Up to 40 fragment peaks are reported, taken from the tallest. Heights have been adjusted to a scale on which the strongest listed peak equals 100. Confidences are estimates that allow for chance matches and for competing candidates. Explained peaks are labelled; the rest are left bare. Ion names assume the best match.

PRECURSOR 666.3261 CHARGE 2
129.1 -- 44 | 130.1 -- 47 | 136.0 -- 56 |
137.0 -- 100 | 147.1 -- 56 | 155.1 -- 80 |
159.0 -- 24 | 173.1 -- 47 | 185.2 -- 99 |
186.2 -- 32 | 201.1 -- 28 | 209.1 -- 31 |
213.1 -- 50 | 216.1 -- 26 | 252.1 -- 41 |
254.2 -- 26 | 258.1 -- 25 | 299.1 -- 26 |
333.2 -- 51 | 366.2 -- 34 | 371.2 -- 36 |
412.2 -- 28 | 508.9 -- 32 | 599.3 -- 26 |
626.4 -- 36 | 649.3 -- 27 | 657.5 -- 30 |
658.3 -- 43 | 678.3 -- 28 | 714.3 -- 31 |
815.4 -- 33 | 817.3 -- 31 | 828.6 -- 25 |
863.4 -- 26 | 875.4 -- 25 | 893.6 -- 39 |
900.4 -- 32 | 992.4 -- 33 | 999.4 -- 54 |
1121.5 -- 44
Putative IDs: not identified
Neutral mass: 1330.638 Da

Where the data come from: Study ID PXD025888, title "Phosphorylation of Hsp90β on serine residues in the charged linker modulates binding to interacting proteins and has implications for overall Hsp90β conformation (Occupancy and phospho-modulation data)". Taxonomy: Homo sapiens. These spectra were measured on Orbitrap Fusion. The fragment scans are low resolution (about ±0.5 m/z).